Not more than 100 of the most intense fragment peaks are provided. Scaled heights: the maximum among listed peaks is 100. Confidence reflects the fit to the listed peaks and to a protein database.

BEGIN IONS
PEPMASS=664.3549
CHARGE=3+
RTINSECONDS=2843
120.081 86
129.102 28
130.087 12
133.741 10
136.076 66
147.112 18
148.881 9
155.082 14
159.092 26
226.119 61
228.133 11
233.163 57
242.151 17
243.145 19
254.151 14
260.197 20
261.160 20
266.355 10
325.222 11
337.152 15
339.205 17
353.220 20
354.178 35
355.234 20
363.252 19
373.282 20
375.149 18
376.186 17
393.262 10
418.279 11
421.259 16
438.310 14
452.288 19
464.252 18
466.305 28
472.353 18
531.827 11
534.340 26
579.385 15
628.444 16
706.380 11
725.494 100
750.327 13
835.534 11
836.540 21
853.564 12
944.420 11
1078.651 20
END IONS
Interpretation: FLDSTADYPQQPGVVLIK (secure)
Modifications: none; Calculated monoisotopic mass: 1990.0411 Da; Intensity explained: 72%; Bond coverage: 11 of 17; Protein: Ribosomal RNA large subunit methyltransferase G (rlmG, Q8XAK8); Organism: Escherichia coli; Neutral mass: 1990.043 Da
Peaks accounted for: 120.08 (immonium F), 129.10 (y1-H2O+), 130.09 (y1-NH3+), 136.08 (immonium Y), 147.11 (y1+), 155.08 (internal PG), 226.12 (internal PQ), 233.16 (a2+), 243.15 (b2-H2O+), 254.15 (internal PGV), 260.20 (y2+), 261.16 (b2+), 353.22 (internal PGVV), 354.18 (internal PQQ), 363.25 (y7++), 373.28 (y3+), 375.15 (internal DSTA), 376.19 (b3+), 466.31 (internal PGVVL), 472.35 (y4+), 579.39 (internal PGVVLI), 628.44 (y6+), 725.49 (y7+), 750.33 (b7+), 836.54 (y8-NH3+), 853.56 (y8+), 1078.65 (y10+)

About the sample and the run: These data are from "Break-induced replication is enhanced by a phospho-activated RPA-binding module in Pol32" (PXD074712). Species in the dataset: Escherichia coli and Saccharomyces cerevisiae. Proteins were digested with trypsin. The instrument was Orbitrap Exploris 480, and the fragmentation method was HCD.